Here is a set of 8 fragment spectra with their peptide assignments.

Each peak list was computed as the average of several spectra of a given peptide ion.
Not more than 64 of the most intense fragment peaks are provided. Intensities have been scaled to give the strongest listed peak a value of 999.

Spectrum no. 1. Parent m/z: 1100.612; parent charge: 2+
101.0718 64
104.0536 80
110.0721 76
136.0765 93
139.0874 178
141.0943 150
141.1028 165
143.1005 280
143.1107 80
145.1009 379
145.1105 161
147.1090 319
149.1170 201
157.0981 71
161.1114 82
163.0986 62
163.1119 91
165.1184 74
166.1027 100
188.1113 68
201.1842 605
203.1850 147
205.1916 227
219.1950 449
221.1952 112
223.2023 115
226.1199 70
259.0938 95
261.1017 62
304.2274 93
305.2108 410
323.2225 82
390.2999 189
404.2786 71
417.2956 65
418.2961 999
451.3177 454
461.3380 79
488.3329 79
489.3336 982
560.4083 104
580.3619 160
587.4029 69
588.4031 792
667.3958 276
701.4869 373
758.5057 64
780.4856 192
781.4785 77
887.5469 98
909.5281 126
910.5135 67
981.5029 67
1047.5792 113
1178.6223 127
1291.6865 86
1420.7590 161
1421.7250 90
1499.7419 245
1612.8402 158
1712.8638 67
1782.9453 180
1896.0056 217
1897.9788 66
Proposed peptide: [iTRAQ8plex]-IAVIGEC[Carbamidomethyl]MIELSEK[iTRAQ8plex]
Reliability: 99%
Lower-ranked matches: nothing close
Mods: an iTRAQ 8-plex tag on the N-terminus, carbamidomethylation on C7 and an iTRAQ 8-plex tag on K14 | Explained intensity: 54%
Assignments: 104.0536 imm(M), 305.2108 cleaved tag, 390.2999 a1, 418.2961 b1, 451.3177 y1, 461.3380 a2, 489.3336 b2, 560.4083 a3, 580.3619 y2, 588.4031 b3, 667.3958 y3, 701.4869 b4, 758.5057 b5, 780.4856 y4, 781.4785 y4 isotope, 887.5469 b6, 909.5281 y5, 1047.5792 b7, 1178.6223 b8, 1291.6865 b9, 1420.7590 b10, 1499.7419 y10, 1612.8402 y11, 1782.9453 y13

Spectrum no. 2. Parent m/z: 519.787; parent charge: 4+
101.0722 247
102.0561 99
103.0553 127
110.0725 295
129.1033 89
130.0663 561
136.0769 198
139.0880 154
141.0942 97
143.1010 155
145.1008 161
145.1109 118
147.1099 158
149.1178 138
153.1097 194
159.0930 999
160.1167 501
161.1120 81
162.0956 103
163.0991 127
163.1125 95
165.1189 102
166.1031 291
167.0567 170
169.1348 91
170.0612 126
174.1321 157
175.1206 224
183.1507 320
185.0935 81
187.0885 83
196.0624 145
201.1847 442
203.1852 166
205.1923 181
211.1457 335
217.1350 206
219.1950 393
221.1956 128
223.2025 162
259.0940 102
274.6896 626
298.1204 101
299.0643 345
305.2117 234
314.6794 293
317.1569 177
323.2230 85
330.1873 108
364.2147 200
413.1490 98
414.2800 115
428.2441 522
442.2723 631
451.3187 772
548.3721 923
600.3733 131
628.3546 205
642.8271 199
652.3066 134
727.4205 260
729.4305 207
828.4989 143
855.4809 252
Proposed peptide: [iTRAQ8plex]-HWVQWQDPFPK[iTRAQ8plex]
Reliability: 99%
Lower-ranked matches: nothing close
Mods: an iTRAQ 8-plex tag on the N-terminus and an iTRAQ 8-plex tag on K11 | Explained intensity: 44%
Assignments: 101.0722 imm(Q), 110.0725 imm(H), 159.0930 imm(W), 274.6896 y2^2+, 305.2117 cleaved tag, 314.6794 b2^2+, 364.2147 b3^2+, 414.2800 a1, 428.2441 b4^2+, 442.2723 b1, 451.3187 y1, 548.3721 y2, 628.3546 b2, 642.8271 b7^2+, 727.4205 b3, 855.4809 b4

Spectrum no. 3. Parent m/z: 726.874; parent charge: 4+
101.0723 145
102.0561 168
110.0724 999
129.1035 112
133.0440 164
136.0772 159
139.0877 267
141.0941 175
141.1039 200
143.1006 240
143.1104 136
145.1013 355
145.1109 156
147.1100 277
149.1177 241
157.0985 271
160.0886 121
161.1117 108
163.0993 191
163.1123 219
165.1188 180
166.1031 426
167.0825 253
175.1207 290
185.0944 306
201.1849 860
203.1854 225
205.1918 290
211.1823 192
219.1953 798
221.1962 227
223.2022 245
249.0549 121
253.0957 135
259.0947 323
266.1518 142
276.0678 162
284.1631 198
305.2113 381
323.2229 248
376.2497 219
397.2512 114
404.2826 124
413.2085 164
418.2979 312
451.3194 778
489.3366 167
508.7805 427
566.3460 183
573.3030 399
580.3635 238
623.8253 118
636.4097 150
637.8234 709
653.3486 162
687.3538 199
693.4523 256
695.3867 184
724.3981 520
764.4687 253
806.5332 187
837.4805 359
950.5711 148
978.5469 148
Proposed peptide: [iTRAQ8plex]-AYGGALIC[Carbamidomethyl]DSTTPSVEPSVEDK[iTRAQ8plex]
Reliability: 90%
Lower-ranked matches: nothing close
Mods: an iTRAQ 8-plex tag on the N-terminus, carbamidomethylation on C8 and an iTRAQ 8-plex tag on K22 | Explained intensity: 22%
Assignments: 102.0561 imm(E), 133.0440 imm(C(cam)), 136.0772 imm(Y), 305.2113 cleaved tag, 376.2497 b1, 451.3194 y1, 566.3460 y2, 653.3486 b4, 687.3538 y10-NH3^2+, 695.3867 y3, 724.3981 b5, 837.4805 b6, 950.5711 b7, 978.5469 y6

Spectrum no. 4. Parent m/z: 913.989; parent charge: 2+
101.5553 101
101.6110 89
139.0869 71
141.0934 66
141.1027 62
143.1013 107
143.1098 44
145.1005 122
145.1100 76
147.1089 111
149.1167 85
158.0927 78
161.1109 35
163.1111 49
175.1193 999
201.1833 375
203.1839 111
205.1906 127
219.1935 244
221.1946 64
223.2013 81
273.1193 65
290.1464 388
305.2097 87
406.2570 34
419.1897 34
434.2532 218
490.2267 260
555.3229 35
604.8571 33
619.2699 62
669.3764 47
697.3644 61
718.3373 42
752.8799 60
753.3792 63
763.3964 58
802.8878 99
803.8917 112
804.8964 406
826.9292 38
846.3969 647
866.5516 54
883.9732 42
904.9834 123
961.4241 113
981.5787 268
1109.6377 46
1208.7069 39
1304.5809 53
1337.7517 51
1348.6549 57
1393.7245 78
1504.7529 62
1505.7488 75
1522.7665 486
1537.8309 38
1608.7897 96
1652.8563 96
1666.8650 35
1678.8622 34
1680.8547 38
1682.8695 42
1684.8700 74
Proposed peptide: [iTRAQ8plex]-EK[iTRAQ8plex]DGAVEAEDR
Reliability: 99%
Lower-ranked matches: nothing close
Mods: an iTRAQ 8-plex tag on the N-terminus and an iTRAQ 8-plex tag on K2 | Explained intensity: 51%
Assignments: 158.0927 y1-NH3, 175.1193 y1, 273.1193 y2-NH3, 290.1464 y2, 305.2097 cleaved tag, 406.2570 a1, 419.1897 y3, 434.2532 b1, 490.2267 y4, 555.3229 b5^2+, 604.8571 b6^2+, 619.2699 y5, 669.3764 b7^2+, 697.3644 y10^2+, 718.3373 y6, 826.9292 b10^2+, 846.3969 y8, 866.5516 b2, 904.9834 precursor-H2O^2+, 961.4241 y9, 981.5787 b3, 1109.6377 b5, 1208.7069 b6, 1337.7517 b7, 1393.7245 y10, 1537.8309 b9, 1652.8563 b10

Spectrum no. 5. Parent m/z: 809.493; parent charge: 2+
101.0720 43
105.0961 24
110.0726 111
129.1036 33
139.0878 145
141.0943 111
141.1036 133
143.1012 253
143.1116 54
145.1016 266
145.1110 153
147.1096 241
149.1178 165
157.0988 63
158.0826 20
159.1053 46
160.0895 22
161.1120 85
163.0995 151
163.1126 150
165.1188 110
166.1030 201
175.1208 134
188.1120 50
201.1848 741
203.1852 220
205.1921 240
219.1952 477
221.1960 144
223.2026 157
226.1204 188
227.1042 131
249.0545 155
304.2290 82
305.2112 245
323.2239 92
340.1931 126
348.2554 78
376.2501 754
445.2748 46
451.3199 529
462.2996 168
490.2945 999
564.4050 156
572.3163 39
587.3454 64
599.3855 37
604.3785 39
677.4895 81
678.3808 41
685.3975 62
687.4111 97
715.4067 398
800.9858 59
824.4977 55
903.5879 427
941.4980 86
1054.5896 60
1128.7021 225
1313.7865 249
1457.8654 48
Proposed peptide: [iTRAQ8plex]-ANPQPELLK[iTRAQ8plex]
Reliability: 99%
Lower-ranked matches: nothing close
Mods: an iTRAQ 8-plex tag on the N-terminus and an iTRAQ 8-plex tag on K9 | Explained intensity: 44%
Assignments: 101.0720 imm(Q), 305.2112 cleaved tag, 340.1931 int. PEL, 348.2554 a1, 376.2501 b1, 451.3199 y1, 462.2996 a2, 490.2945 b2, 564.4050 y2, 587.3454 b3, 677.4895 y3, 678.3808 int. PQPELL, 687.4111 a4, 715.4067 b4, 800.9858 precursor-NH3^2+, 903.5879 y5, 941.4980 b6, 1054.5896 b7, 1128.7021 y7

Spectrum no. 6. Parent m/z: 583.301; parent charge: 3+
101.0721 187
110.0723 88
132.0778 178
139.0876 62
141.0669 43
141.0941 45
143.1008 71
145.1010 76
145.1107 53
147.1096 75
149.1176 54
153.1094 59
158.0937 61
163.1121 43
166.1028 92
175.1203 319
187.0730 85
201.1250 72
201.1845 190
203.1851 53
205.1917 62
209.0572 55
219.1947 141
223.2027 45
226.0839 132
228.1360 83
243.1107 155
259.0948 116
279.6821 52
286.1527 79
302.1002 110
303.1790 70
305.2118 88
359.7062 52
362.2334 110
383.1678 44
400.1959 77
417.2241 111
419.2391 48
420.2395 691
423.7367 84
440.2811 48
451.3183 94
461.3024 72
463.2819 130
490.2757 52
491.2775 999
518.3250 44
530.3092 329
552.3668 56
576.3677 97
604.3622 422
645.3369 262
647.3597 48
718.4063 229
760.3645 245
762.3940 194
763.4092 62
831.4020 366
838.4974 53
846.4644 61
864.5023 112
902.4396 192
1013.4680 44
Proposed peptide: [iTRAQ8plex]-DALNQAADDLNQR
Reliability: 99%
Lower-ranked matches: nothing close
Mods: an iTRAQ 8-plex tag on the N-terminus | Explained intensity: 64%
Assignments: 101.0721 imm(Q), 158.0937 y1-NH3, 175.1203 y1, 187.0730 int. AD, 228.1360 int. LN, 243.1107 int. NQ, 286.1527 y2-NH3, 302.1002 int. ADD, 303.1790 y2, 305.2118 cleaved tag, 400.1959 y3-NH3, 417.2241 y3, 420.2395 b1, 463.2819 a2, 491.2775 b2, 530.3092 y4, 576.3677 a3, 604.3622 b3, 645.3369 y5, 718.4063 b4, 760.3645 y6, 831.4020 y7, 846.4644 b5, 902.4396 y8, 1013.4680 y9-NH3

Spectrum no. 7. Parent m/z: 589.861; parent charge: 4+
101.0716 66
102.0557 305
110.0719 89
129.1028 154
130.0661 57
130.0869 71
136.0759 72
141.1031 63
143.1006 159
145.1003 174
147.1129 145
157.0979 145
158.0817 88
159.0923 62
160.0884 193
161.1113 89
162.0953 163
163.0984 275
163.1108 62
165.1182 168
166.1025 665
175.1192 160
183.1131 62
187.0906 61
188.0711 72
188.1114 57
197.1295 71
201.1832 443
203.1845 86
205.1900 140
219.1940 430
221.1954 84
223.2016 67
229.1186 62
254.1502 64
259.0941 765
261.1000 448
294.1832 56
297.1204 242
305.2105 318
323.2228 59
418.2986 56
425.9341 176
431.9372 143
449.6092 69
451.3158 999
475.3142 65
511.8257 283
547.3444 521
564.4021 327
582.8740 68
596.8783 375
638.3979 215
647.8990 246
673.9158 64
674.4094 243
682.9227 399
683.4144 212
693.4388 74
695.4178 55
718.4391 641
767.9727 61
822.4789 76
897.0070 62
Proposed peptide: [iTRAQ8plex]-GIDK[iTRAQ8plex]AVTAAVEELK[iTRAQ8plex]
Reliability: 99%
Lower-ranked matches: nothing close
Mods: an iTRAQ 8-plex tag on the N-terminus, an iTRAQ 8-plex tag on K4 and an iTRAQ 8-plex tag on K14 | Explained intensity: 42%
Assignments: 102.0557 imm(E), 305.2105 cleaved tag, 451.3158 y1, 475.3142 b2, 511.8257 b4^2+, 547.3444 b5^2+, 564.4021 y2, 596.8783 b6^2+, 638.3979 b7-H2O^2+, 673.9158 b8-H2O^2+, 674.4094 b8-NH3^2+, 682.9227 b8^2+, 683.4144 b8^2+ isotope, 693.4388 y3, 718.4391 b9^2+, 767.9727 b10^2+, 822.4789 y4, 897.0070 b12^2+

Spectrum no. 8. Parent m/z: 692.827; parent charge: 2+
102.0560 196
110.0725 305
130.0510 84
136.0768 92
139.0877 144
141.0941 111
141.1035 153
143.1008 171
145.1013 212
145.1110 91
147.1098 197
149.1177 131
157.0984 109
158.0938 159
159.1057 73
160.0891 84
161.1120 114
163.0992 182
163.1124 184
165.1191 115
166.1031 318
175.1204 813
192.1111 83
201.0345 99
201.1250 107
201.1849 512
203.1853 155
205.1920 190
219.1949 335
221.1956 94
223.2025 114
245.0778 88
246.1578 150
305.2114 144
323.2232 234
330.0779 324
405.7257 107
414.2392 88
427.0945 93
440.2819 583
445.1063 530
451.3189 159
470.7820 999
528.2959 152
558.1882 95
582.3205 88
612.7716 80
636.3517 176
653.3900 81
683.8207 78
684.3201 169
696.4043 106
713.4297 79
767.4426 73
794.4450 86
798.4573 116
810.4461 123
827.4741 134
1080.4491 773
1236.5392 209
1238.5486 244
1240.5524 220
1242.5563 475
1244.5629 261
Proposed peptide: [iTRAQ8plex]-C[Pyro-carbamidomethyl]GEDLNYAR
Reliability: 90%
Lower-ranked matches: nothing close
Mods: an iTRAQ 8-plex tag on the N-terminus and cyclised carbamidomethylation on C1 | Explained intensity: 15%
Assignments: 102.0560 imm(E), 136.0768 imm(Y), 158.0938 y1-NH3, 175.1204 y1, 246.1578 y2, 305.2114 cleaved tag, 636.3517 y5, 683.8207 precursor-H2O^2+, 684.3201 precursor-NH3^2+

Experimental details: Species: Escherichia coli. Note that fragmentation was by HCD.